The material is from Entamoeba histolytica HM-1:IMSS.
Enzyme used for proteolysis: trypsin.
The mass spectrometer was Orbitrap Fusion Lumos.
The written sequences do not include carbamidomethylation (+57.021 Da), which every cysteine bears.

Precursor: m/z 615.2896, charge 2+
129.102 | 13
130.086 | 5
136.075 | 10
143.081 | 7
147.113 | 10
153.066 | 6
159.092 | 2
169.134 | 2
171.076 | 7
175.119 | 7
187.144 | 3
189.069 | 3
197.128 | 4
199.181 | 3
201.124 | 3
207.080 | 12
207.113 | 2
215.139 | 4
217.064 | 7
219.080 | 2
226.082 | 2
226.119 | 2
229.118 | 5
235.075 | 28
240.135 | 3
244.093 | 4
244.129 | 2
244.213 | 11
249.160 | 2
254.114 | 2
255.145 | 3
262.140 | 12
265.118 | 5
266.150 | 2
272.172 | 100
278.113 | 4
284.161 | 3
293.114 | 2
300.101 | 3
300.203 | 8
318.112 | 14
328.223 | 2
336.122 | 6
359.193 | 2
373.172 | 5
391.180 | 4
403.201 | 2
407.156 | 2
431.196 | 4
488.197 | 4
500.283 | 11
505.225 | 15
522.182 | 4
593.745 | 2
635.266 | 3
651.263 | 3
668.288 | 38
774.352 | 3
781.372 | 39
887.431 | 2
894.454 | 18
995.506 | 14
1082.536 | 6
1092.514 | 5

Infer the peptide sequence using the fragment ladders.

Neutral precursor mass: 1228.565 Da, from m/z 615.2896 at charge 2+.

The y ions, taken from the C-terminus, build up from water plus a proton (19.018):
y1 147.113: +128.095 = K
y2 262.140: +115.027 = D
y3 391.180: +129.040 = E
y4 505.225: +114.045 = N
y5 668.288: +163.063 = Y
y6 781.372: +113.084 = L/I
y7 894.454: +113.082 = L/I
y8 995.506: +101.052 = T
y9 1082.536: +87.030 = S
The last y ion falls 147.04 short of MH+, which corresponds to M(+15.99)

Reading from the N-terminal end, the b series starts at a proton (1.007):
b2 235.075: +234.068 = a gap that could be M(+15.99) + S
b3 336.122: +101.047 = T

The spectrum is assigned to M(ox)STIIYNEDK, calculated mass 1228.565 Da. Telling L from I takes more than these masses.

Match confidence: very high
Peak assignments: y1 (147.113); y2 (262.140); y3 (391.180); y4 (505.225); y5 (668.288); y6 (781.372); y7 (894.454); y8 (995.506); y9 (1082.536); b2 (235.075); b3 (336.122); y1-H2O (129.102); y1-NH3 (130.086); y2-H2O (244.129); y3-H2O (373.172); y4-NH3 (488.197); y5-NH3 (651.263); b2-CH4SO (171.076); b2-H2O (217.064); b3-H2O (318.112); b4-H2O (431.196); a2 (207.080); int. TI-CO (187.144); int. TI-H2O (197.128); int. TI (215.139); int. NE-H2O (226.082); int. NE (244.093); int. YN (278.113); int. TII (328.223); int. YNE (407.156); int. YNED (522.182); Y immonium (136.075)